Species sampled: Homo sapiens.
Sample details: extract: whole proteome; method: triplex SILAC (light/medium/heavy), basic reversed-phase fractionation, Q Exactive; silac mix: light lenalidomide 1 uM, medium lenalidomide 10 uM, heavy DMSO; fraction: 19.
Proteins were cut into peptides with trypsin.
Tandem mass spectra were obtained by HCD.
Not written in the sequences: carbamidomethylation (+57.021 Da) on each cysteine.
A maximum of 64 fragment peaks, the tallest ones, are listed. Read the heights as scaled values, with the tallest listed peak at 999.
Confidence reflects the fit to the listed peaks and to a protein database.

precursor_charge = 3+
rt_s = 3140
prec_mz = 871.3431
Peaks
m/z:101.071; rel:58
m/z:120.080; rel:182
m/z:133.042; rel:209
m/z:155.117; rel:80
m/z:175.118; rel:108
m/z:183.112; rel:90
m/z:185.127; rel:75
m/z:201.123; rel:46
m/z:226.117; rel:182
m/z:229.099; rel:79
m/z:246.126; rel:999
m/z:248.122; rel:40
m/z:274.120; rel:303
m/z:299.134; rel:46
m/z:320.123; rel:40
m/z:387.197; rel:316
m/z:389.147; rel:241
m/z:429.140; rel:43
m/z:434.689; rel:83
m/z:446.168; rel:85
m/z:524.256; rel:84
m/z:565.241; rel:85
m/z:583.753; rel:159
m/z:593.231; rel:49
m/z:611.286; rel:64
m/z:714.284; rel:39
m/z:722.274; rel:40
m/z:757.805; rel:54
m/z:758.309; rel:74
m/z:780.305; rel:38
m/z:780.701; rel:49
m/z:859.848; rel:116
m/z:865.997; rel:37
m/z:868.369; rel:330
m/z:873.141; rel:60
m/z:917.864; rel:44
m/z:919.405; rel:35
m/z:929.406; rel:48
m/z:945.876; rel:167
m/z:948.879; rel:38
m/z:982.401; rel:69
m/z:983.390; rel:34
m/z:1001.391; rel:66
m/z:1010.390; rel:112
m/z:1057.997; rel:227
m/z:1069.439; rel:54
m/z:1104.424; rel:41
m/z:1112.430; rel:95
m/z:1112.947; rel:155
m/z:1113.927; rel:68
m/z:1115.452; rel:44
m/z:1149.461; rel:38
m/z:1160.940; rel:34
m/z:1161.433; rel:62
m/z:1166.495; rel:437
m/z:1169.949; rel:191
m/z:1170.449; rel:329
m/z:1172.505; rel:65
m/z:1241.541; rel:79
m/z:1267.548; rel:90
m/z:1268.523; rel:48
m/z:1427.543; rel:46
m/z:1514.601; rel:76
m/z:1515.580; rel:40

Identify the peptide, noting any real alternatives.
CLDGFEGDGFSCTPSNPCSHPDR (very high, 99%)

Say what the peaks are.
imm(F) = 120.080 | a1+ = 133.042 | y1+ = 175.118 | a2+ = 246.126 | b2+ = 274.120 | int PSN = 299.134 | int DGF = 320.123 | y3+ = 387.197 | b3+ = 389.147 | y7++ = 434.689 | b4+ = 446.168 | y4+ = 524.256 | a5+ = 565.241 | y10++ = 583.753 | b5+ = 593.231 | y5+ = 611.286 | y12++ = 714.284 | b6+ = 722.274 | y13++ = 757.805 | y13++ M+1 = 758.309 | y21+++ = 780.305 | y15++ = 859.848 | y7+ = 868.369 | y17++ = 945.876 | y8+ = 982.401 | y18-H2O++ = 1001.391 | y18++ = 1010.390 | y9+ = 1069.439 | y20++ = 1112.430 | y10-NH3+ = 1149.461 | y21-H2O++ = 1160.940 | y21-NH3++ = 1161.433 | y10+ = 1166.495 | y21++ = 1169.949 | y21++ M+1 = 1170.449 | y11+ = 1267.548 | y13+ = 1514.601